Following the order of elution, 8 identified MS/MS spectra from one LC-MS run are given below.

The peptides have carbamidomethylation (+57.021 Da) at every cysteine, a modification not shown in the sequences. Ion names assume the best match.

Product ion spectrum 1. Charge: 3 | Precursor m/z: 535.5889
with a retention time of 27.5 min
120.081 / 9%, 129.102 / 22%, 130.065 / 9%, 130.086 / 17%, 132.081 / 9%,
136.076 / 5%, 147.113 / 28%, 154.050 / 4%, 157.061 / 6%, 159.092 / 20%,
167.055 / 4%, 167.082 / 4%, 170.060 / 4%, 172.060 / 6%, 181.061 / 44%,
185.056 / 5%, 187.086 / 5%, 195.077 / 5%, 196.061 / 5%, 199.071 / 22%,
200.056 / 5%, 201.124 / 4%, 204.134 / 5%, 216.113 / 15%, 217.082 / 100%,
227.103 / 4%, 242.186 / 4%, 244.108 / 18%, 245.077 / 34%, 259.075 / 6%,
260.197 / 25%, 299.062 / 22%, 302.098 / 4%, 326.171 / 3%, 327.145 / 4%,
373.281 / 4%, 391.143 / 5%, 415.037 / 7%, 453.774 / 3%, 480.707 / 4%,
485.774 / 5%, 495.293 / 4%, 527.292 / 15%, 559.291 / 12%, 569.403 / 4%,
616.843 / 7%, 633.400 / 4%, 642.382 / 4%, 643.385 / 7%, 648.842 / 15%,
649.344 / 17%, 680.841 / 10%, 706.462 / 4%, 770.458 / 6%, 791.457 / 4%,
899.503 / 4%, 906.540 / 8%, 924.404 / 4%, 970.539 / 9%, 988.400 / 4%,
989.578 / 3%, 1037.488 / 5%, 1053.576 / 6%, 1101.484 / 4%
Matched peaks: 147.11 [y1]; 260.20 [y2]; 373.28 [y3]; 633.40 [y5]; 770.46 [y6]; 899.50 [y7]; 970.54 [y8]; 485.77 [y8++]; 559.29 [y9++]; 680.84 [y11++]; 245.08 [b2]; 302.10 [b3]; 129.10 [y1-H2O]; 130.09 [y1-NH3]; 242.19 [y2-H2O]; 569.40 [y5-CH4SO]; 706.46 [y6-CH4SO]; 906.54 [y8-CH4SO]; 453.77 [y8-CH4SO++]; 1053.58 [y9-CH4SO]; 527.29 [y9-CH4SO++]; 648.84 [y11-CH4SO++]; 217.08 [a2]; 216.11 [internal-GW-CO]; 244.11 [internal-GW]; 391.14 [internal-GWM[Oxidation]]; 159.09 [imm(W)]; 649.34 [y11-CH4SO++ isotope]
First choice: DEGWM[Oxidation]AEHM[Oxidation]LILK, probability 99%
Calculated monoisotopic mass: 1603.7375 Da; Precursor mass error: +4.6 ppm; Share of listed intensity explained: 62%; Species: Thermoclostridium stercorarium

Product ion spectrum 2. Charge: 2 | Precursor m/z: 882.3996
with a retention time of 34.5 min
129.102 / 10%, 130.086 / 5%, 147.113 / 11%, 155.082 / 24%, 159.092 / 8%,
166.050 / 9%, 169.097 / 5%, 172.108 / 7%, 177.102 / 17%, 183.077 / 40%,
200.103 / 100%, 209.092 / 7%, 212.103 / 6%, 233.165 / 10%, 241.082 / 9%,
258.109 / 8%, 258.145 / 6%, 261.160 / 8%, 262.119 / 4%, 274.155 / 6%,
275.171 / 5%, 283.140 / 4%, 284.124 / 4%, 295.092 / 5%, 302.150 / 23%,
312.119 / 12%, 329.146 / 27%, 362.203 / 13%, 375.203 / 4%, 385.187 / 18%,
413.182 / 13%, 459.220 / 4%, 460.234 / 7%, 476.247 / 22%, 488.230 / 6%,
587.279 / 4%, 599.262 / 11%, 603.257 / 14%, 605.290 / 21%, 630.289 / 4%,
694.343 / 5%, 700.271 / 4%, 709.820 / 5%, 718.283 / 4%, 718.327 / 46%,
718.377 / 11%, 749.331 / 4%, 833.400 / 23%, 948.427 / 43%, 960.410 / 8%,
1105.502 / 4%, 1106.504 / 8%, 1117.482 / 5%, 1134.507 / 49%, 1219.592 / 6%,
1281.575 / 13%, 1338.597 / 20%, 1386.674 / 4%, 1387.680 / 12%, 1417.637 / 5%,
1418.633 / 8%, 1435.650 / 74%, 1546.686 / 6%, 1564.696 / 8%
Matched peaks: 147.11 [y1]; 275.17 [y2]; 362.20 [y3]; 476.25 [y4]; 605.29 [y5]; 718.38 [y6]; 833.40 [y7]; 948.43 [y8]; 1134.51 [y9]; 1281.58 [y10]; 1338.60 [y11]; 1435.65 [y12]; 718.33 [y12++]; 1564.70 [y13]; 200.10 [b2]; 329.15 [b3]; 630.29 [b6]; 129.10 [y1-H2O]; 130.09 [y1-NH3]; 258.15 [y2-NH3]; 459.22 [y4-NH3]; 587.28 [y5-H2O]; 1117.48 [y9-NH3]; 1417.64 [y12-H2O]; 1418.63 [y12-NH3]; 709.82 [y12-NH3++]; 1546.69 [y13-H2O]; 183.08 [b2-NH3]; 312.12 [b3-NH3]; 172.11 [a2]; 155.08 [internal-PG]; 258.11 [internal-QE]; 284.12 [internal-EPG]; 302.15 [internal-PGF]; 488.23 [internal-PGFW]; 603.26 [internal-PGFWD]; 718.28 [internal-PGFWDD]; 159.09 [imm(W)]
First choice: AQEPGFWDDIENSQK, probability 99%
Calculated monoisotopic mass: 1762.7798 Da; Precursor mass error: +2.7 ppm; Share of listed intensity explained: 78%; Species: Thermoclostridium stercorarium

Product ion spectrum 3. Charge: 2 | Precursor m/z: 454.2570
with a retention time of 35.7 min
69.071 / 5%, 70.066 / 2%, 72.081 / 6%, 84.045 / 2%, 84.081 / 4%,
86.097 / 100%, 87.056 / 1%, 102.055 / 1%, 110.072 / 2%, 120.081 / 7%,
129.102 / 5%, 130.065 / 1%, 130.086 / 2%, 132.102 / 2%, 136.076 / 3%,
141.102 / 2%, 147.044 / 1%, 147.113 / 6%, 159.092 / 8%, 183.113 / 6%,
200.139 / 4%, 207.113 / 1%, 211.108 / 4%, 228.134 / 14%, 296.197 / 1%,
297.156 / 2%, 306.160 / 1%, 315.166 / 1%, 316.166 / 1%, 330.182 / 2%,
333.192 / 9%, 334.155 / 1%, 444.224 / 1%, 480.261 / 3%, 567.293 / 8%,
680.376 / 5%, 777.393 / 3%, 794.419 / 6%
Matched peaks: 147.11 [y1]; 333.19 [y2]; 480.26 [y3]; 567.29 [y4]; 680.38 [y5]; 794.42 [y6]; 228.13 [b2]; 129.10 [y1-H2O]; 130.09 [y1-NH3]; 316.17 [y2-NH3]; 777.39 [y6-NH3]; 211.11 [b2-NH3]; 200.14 [a2]; 297.16 [internal-NIS-H2O]; 306.16 [internal-FW-CO]; 315.17 [internal-NIS]; 334.16 [internal-FW]; 84.08 [imm(K-NH3)]; 86.10 [imm(L/I)]; 87.06 [imm(N)]; 120.08 [imm(F)]; 159.09 [imm(W)]
First choice: INISFWK, probability 99%
Calculated monoisotopic mass: 906.4963 Da; Precursor mass error: +3.4 ppm; Share of listed intensity explained: 84%

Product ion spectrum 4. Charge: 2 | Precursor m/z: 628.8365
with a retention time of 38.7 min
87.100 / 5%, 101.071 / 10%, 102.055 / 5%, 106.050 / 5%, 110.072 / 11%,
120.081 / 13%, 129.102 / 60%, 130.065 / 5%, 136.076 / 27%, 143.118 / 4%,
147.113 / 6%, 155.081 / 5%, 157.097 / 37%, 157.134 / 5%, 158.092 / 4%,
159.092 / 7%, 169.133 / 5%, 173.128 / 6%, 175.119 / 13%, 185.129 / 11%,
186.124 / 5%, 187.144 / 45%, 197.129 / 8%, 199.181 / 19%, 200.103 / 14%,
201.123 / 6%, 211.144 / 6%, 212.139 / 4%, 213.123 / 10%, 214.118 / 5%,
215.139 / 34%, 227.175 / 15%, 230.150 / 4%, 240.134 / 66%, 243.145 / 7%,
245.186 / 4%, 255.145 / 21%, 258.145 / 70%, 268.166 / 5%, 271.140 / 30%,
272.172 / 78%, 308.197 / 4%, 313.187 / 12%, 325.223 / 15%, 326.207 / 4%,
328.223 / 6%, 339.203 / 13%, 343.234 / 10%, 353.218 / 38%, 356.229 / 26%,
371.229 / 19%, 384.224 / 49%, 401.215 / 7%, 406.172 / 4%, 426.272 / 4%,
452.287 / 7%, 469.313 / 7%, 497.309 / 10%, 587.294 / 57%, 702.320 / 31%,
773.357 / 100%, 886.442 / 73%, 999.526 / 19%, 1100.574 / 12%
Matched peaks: 175.12 [y1]; 272.17 [y2]; 401.22 [y3]; 587.29 [y4]; 702.32 [y5]; 773.36 [y6]; 886.44 [y7]; 999.53 [y8]; 1100.57 [y9]; 157.10 [b2]; 258.15 [b3]; 371.23 [b4]; 158.09 [y1-NH3]; 255.15 [y2-NH3]; 240.13 [b3-H2O]; 353.22 [b4-H2O]; 129.10 [a2]; 230.15 [a3]; 343.23 [a4]; 157.13 [internal-IA-CO]; 173.13 [internal-VT-CO]; 185.13 [internal-IA]; 187.14 [internal-TL-CO]; 197.13 [internal-TL-H2O]; 199.18 [internal-LI-CO]; 201.12 [internal-VT]; 215.14 [internal-TL]; 227.18 [internal-LI]; 328.22 [internal-TLI]; 102.06 [imm(E)]; 159.09 [imm(W)]
First choice: GVTLIADWEPR, probability 99%
Calculated monoisotopic mass: 1255.6561 Da; Precursor mass error: +1.9 ppm; Share of listed intensity explained: 72%; Species: Thermoclostridium stercorarium

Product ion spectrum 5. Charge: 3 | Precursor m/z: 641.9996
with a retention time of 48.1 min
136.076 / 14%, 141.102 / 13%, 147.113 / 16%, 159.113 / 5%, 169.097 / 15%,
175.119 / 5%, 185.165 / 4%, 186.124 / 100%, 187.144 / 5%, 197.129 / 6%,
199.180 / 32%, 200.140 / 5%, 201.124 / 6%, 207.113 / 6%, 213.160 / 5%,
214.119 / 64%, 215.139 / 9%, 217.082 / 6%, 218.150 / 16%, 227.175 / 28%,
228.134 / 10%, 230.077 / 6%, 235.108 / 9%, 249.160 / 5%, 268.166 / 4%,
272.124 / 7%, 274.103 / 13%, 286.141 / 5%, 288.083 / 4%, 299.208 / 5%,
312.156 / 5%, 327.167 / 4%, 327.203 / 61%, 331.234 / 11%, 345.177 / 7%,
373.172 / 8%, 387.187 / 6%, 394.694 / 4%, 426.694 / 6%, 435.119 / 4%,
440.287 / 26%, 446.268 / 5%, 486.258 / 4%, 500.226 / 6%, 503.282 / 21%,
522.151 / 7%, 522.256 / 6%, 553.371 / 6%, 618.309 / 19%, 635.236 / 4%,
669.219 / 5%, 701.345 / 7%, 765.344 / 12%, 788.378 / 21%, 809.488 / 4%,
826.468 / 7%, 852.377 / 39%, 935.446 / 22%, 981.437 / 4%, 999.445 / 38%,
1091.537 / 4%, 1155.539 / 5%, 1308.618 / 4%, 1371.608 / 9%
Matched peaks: 147.11 [y1]; 218.15 [y2]; 331.23 [y3]; 503.28 [y5]; 618.31 [y6]; 765.34 [y7]; 852.38 [y8]; 426.69 [y8++]; 999.45 [y9]; 500.23 [y9++]; 1155.54 [y11]; 1371.61 [y13]; 214.12 [b2]; 327.20 [b3]; 440.29 [b4]; 553.37 [b5]; 826.47 [b8]; 200.14 [y2-H2O]; 201.12 [y2-NH3]; 486.26 [y5-NH3]; 701.35 [y7-CH4SO]; 788.38 [y8-CH4SO]; 394.69 [y8-CH4SO++]; 935.45 [y9-CH4SO]; 981.44 [y9-H2O]; 1091.54 [y11-CH4SO]; 186.12 [a2]; 299.21 [a3]; 185.17 [internal-VL-CO]; 187.14 [internal-IT-CO]; 197.13 [internal-IT-H2O]; 199.18 [internal-LI-CO]; 207.11 [internal-FS-CO]; 213.16 [internal-VL]; 215.14 [internal-IT]; 217.08 [internal-TD]; 227.18 [internal-LI]; 235.11 [internal-FS]; 272.12 [internal-DGV]; 274.10 [internal-TDG]; 286.14 [internal-GDI]; 288.08 [internal-DGD]; 373.17 [internal-TDGV]; 387.19 [internal-ITDG]; 435.12 [internal-M[Oxidation]DGD]
First choice: NVLIITDGVFSM[Oxidation]DGDIAK, probability 99%
Calculated monoisotopic mass: 1922.9659 Da; Precursor mass error: +5.7 ppm; Share of listed intensity explained: 85%; Species: Tepidimicrobium xylanilyticum

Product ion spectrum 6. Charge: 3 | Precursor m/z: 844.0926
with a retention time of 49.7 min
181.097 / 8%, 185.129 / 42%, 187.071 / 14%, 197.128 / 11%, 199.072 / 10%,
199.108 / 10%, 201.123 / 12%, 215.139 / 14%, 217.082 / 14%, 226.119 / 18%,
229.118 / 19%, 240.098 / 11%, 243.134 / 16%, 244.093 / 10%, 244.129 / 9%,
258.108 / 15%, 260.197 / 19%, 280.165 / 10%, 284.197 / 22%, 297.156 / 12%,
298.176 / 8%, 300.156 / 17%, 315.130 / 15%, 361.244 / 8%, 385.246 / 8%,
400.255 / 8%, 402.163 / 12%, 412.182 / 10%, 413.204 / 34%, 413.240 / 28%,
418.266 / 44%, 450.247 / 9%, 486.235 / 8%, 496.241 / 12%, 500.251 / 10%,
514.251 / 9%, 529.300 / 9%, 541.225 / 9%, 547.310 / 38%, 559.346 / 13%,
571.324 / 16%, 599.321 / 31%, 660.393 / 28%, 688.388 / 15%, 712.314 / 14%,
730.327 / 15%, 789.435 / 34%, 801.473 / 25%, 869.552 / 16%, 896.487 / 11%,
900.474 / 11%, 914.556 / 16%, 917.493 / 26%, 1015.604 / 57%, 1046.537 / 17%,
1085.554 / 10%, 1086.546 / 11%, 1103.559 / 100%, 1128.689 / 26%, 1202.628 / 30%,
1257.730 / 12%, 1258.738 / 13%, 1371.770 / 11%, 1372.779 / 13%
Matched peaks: 260.20 [y2]; 361.24 [y3]; 418.27 [y4]; 547.31 [y5]; 660.39 [y6]; 789.44 [y7]; 917.49 [y8]; 1046.54 [y9]; 1103.56 [y10]; 1202.63 [y11]; 185.13 [b2]; 284.20 [b3]; 413.24 [b4]; 599.32 [b5]; 896.49 [b8]; 400.26 [y4-H2O]; 201.12 [y4-NH3++]; 529.30 [y5-H2O]; 900.47 [y8-NH3]; 450.25 [y8-H2O++]; 1085.55 [y10-H2O]; 385.25 [a4]; 571.32 [a5]; 181.10 [internal-PT-H2O]; 187.07 [internal-GE]; 197.13 [internal-TI-H2O]; 199.07 [internal-DT-H2O]; 199.11 [internal-PT]; 215.14 [internal-TI]; 217.08 [internal-DT]; 229.12 [internal-VE]; 240.10 [internal-EQ-H2O]; 243.13 [internal-EI]; 258.11 [internal-EQ]; 280.17 [internal-PTV-H2O]; 298.18 [internal-PTV]; 300.16 [internal-AVE]; 315.13 [internal-GEQ]; 413.20 [internal-PTVD]; 486.24 [internal-AVEW]; 514.25 [internal-PTVDT]
First choice: LAVEWPTVDTSEVGEQEIEGTIK, probability 99%
Calculated monoisotopic mass: 2529.2486 Da; Precursor mass error: +2.9 ppm; Share of listed intensity explained: 69%; Species: Acetivibrio thermocellus

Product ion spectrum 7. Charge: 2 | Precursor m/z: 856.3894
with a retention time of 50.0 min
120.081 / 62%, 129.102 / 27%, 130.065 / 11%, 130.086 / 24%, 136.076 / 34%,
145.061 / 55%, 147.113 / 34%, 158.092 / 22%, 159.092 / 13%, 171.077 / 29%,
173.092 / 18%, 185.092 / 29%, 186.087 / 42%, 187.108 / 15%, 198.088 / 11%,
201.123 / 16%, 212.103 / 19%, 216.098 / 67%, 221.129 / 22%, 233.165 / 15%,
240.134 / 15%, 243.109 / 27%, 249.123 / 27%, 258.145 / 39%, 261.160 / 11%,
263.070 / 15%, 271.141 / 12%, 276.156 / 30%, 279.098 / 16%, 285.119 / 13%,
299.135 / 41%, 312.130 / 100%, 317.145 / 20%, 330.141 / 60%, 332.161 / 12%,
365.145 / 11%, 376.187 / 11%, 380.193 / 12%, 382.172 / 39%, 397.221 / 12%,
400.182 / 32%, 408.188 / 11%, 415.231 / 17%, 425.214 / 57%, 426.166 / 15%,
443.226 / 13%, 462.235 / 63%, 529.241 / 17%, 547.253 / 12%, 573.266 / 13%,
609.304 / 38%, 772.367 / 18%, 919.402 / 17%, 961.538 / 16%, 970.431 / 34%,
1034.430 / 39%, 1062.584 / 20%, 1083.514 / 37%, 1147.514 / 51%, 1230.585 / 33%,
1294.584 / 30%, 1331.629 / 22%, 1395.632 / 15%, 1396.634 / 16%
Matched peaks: 147.11 [y1]; 276.16 [y2]; 462.24 [y3]; 609.30 [y4]; 772.37 [y5]; 919.40 [y6]; 1034.43 [y7]; 1147.51 [y8]; 1294.58 [y9]; 1395.63 [y10]; 145.06 [b2]; 216.10 [b3]; 317.15 [b4]; 129.10 [y1-H2O]; 130.09 [y1-NH3]; 258.15 [y2-H2O]; 970.43 [y7-CH4SO]; 1083.51 [y8-CH4SO]; 1230.59 [y9-CH4SO]; 1331.63 [y10-CH4SO]; 198.09 [b3-H2O]; 299.14 [b4-H2O]; 400.18 [b5-H2O]; 547.25 [b6-H2O]; 173.09 [internal-AT]; 221.13 [internal-TF-CO]; 233.17 [internal-FL-CO]; 249.12 [internal-TF]; 261.16 [internal-FL]; 263.07 [internal-DM[Oxidation]]; 376.19 [internal-FLD]; 120.08 [imm(F)]; 136.08 [imm(Y)]; 159.09 [imm(W)]; 1396.63 [y10 isotope]
First choice: SGATTFLDM[Oxidation]YFWEK, probability 99%
Calculated monoisotopic mass: 1710.7600 Da; Precursor mass error: +2.5 ppm; Share of listed intensity explained: 60%; Species: Coprothermobacter proteolyticus

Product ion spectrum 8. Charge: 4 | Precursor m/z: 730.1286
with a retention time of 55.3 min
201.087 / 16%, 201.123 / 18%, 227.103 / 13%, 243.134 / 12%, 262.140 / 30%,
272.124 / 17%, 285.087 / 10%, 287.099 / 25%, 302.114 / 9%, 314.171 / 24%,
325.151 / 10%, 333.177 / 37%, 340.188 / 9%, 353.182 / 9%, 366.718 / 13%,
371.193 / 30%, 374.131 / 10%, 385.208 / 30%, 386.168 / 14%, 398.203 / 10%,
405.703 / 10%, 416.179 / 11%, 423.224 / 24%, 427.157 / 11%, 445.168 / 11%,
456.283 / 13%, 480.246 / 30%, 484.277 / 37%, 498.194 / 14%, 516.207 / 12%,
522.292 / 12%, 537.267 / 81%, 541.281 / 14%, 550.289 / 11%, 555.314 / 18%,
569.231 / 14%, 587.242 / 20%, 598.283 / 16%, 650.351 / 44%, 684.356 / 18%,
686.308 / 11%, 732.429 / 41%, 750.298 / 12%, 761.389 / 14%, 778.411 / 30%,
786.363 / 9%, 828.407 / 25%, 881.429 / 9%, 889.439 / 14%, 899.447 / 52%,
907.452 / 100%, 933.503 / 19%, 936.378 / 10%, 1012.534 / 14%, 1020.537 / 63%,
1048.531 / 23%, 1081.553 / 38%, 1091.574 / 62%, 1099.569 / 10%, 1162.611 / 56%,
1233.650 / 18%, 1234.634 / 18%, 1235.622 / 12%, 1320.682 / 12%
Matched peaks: 262.14 [y2]; 333.18 [y3]; 480.25 [y4]; 537.27 [y5]; 650.35 [y6]; 778.41 [y7]; 907.45 [y8]; 1020.54 [y9]; 1091.57 [y10]; 1162.61 [y11]; 1233.65 [y12]; 1320.68 [y13]; 314.17 [b3]; 385.21 [b4]; 484.28 [b5]; 555.31 [b6]; 684.36 [b7]; 828.41 [b9]; 899.45 [b10]; 1012.53 [b11]; 1099.57 [b12]; 761.39 [y7-NH3]; 889.44 [y8-H2O]; 881.43 [b10-H2O]; 1081.55 [b12-H2O]; 456.28 [a5]; 201.09 [internal-AE]; 201.12 [internal-IS]; 243.13 [internal-IE]; 272.12 [internal-AEA]; 287.10 [internal-GGGD]; 353.18 [internal-IEQ-H2O]; 371.19 [internal-IEQ]
First choice: IAEAVAESGAISIVGGGDSAAAIEQLGFADK, probability 99%
Calculated monoisotopic mass: 2916.4716 Da; Precursor mass error: +4.7 ppm; Share of listed intensity explained: 70%; Species: Thermoclostridium stercorarium

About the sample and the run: The sample was digested using trypsin. Tandem mass spectra were obtained on Q Exactive by means of HCD fragmentation.